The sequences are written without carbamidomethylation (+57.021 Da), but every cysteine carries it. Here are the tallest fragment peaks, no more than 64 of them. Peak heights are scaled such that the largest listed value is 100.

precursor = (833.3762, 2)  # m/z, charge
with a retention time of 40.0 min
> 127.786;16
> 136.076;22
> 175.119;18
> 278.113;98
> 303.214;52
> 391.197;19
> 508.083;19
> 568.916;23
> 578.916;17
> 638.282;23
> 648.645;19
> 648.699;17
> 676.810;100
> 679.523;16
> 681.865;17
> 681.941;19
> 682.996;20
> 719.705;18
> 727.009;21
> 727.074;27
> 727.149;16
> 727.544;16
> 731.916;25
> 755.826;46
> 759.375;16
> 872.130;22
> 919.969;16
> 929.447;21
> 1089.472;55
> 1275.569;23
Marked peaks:
- 175.119: y1
- 303.214: y2
- 929.447: y8
- 1089.472: y9
- 1275.569: y10
- 638.282: y10 2+
- 278.113: b2
- 391.197: b3
- 136.076: imm. Y
Sequence: YNIWCSTEHGN[+0.9840]KR - 99%
Explained intensity: 39% | Cleavages seen: 6 of 12 | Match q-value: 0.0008 | Protein: YTH domain-containing family protein 2 (Ythdf2, Q91YT7) | Position in protein: 429-441 | Protein's organism: Mus musculus | Observed mass: 1664.738 Da | Order taken from the database: Y1-N2, S6-N11

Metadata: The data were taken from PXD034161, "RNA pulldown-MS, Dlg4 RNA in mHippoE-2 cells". This sample is of Mus musculus origin. The digest was prepared with trypsin. Which instrument? Q Exactive HF.